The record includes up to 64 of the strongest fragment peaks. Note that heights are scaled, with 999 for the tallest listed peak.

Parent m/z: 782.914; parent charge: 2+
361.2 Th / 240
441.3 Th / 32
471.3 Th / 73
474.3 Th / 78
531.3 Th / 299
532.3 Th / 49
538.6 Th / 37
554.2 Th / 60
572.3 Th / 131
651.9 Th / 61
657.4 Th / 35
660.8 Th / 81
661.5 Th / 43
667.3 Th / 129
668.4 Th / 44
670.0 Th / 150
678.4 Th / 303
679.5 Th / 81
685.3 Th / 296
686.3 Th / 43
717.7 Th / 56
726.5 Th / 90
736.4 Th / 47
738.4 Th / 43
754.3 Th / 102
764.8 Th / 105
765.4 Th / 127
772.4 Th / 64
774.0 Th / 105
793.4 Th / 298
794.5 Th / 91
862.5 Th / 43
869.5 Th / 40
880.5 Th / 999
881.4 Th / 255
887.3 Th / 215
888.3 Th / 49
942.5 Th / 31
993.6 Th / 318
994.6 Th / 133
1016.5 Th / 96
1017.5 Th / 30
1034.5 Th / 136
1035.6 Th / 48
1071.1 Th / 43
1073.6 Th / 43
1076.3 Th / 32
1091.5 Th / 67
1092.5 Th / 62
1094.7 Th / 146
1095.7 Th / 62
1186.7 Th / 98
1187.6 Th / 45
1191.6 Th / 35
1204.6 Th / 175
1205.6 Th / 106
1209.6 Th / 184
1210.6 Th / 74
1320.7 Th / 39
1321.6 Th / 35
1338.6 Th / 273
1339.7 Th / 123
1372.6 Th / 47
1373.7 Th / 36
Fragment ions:
| m/z | ion |
|---|---|
| 880.5 | y8 |
| 993.6 | y9 |
| 678.4 | y6 |
| 531.3 | y5 |
| 793.4 | y7 |
| 685.3 | b6 |
| 1338.6 | y12 |
| 881.4 | y8+i |
| 361.2 | y3 |
| 1209.6 | y11 |
| 1204.6 | b11 |
| 670.0 | y12(2+) |
| 1094.7 | y10 |
| 1034.5 | b9 |
| 994.6 | y9+i |
| 572.3 | b5 |
| 667.3 | b6-H2O |
| 1339.7 | y12+i |
| 1205.6 | b11+i |
| 774.0 | p-H2O(2+) |
| 754.3 | b7-H2O |
| 1016.5 | b9-H2O |
| 794.5 | y7+i |
| 726.5 | y13(2+) |
| 660.8 | y12-H2O(2+) |
| 679.5 | y6+i |
| 474.3 | y4 |
| 1210.6 | y11+i |
| 471.3 | b4 |
| 1091.5 | b10 |
| 772.4 | b7 |
| 1095.7 | y10+i |
| 554.2 | b5-H2O |
| 532.3 | y5+i |
| 1035.6 | b9+i |
| 1372.6 | b13-H2O |
| 668.4 | b6-H2O+i |
| 1073.6 | b10-H2O |
| 862.5 | y8-H2O |
| 686.3 | b6+i |
| 869.5 | b8-H2O |
| 1320.7 | y12-H2O |
| 1373.7 | b13-H2O+i |
| 1191.6 | y11-H2O |
| 657.4 | a6 |
| 1017.5 | b9-H2O+i |
Top hit: ILEDTLSDFGLSVR (0.99)
Mods: none
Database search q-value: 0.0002
Observed mass: 1563.813 Da
Residues whose order the peaks leave open: S12-R14

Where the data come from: Recorded for this sample: run type: fraction series; organism: Methanosaeta and Candidatus Velamenicoccus archaeovorus (enrichment culture); material: cells; medium: methanogenic medium with limonene as carbon source; extract: 10 000 S pellet (10kS cells); fraction: gel slice 01. Proteolytic enzyme: trypsin. The mass spectrometer used was LTQ Orbitrap Velos, with CID as the fragmentation method. Fragment tolerance: 0.5 m/z.